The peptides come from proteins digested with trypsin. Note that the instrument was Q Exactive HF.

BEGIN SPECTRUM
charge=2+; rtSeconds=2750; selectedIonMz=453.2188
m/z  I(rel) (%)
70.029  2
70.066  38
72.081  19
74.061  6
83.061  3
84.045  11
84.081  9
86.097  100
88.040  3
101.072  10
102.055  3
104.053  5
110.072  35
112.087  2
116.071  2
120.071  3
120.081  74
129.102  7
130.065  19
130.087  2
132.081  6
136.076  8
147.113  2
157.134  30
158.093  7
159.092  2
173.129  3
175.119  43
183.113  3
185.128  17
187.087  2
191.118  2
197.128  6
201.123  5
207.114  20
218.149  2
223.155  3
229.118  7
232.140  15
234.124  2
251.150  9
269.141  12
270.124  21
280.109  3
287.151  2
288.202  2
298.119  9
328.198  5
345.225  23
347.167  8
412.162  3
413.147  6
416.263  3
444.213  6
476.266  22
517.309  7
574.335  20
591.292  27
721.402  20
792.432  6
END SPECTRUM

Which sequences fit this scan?
QWDMGIR
Estimated confidence: almost certain, 98%

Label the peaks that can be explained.
86.097: Imm-L/I
175.119: y1
591.292: y5
345.225: y3
476.266: y4
84.045: Imm-Q-NH3
101.072: a1
298.119: b2-NH3
158.093: y1-NH3
444.213: precursor-H2O++
413.147: b3-NH3
328.198: y3-NH3
104.053: Imm-M
88.040: Imm-D
412.162: b3-H2O
287.151: a2
159.092: Imm-W
112.087: Imm-R-NH3
288.202: y2
Further peaks fit a co-eluting peptide: LAFGTAGLR/2 at m/z 453.26, with b2 185.128, y4 416.263, y5 517.309, y6 574.335, y7 721.402, y8 792.432